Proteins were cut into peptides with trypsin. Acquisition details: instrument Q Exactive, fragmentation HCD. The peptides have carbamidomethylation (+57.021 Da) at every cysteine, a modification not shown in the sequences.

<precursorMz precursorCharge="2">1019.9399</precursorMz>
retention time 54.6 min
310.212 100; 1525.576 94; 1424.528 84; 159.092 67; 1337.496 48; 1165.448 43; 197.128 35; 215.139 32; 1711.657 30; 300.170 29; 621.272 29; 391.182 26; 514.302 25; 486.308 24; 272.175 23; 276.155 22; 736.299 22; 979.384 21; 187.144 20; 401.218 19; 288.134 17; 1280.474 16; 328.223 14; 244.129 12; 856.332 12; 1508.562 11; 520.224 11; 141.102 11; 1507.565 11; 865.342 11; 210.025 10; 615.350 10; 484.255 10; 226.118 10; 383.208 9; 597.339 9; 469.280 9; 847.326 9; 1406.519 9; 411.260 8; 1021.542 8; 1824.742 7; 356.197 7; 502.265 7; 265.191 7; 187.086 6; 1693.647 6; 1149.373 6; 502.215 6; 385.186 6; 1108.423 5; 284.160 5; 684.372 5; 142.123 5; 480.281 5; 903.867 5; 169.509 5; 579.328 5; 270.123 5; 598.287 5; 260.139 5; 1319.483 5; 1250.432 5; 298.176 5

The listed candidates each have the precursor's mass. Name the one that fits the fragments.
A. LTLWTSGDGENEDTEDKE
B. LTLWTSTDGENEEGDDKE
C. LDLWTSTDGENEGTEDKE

Option A, LTLWTSGDGENEDTEDKE.

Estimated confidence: 0.99
Identified fragments:
| m/z | ion |
|---|---|
| 159.092 | imm(W) |
| 187.144 | a2 |
| 197.128 | b2-H2O |
| 215.139 | b2 |
| 244.129 | int DK |
| 260.139 | int WT-CO |
| 270.123 | int WT-H2O |
| 272.175 | int LW-CO |
| 276.155 | y2 |
| 288.134 | int WT |
| 300.170 | int LW |
| 310.212 | b3-H2O |
| 328.223 | b3 |
| 383.208 | int TLW-H2O |
| 391.182 | y3 |
| 401.218 | int TLW |
| 486.308 | a4 |
| 502.215 | y4-H2O |
| 502.265 | int TLWT |
| 514.302 | b4 |
| 520.224 | y4 |
| 597.339 | b5-H2O |
| 615.350 | b5 |
| 621.272 | y5 |
| 684.372 | b6-H2O |
| 736.299 | y6 |
| 847.326 | y7-H2O |
| 856.332 | y15 2+ |
| 865.342 | y7 |
| 903.867 | y16-H2O 2+ |
| 979.384 | y8 |
| 1108.423 | y9 |
| 1165.448 | y10 |
| 1280.474 | y11 |
| 1319.483 | y12-H2O |
| 1337.496 | y12 |
| 1406.519 | y13-H2O |
| 1424.528 | y13 |
| 1507.565 | y14-H2O |
| 1508.562 | y14-NH3 |
| 1525.576 | y14 |
| 1693.647 | y15-H2O |
| 1711.657 | y15 |
| 1824.742 | y16 |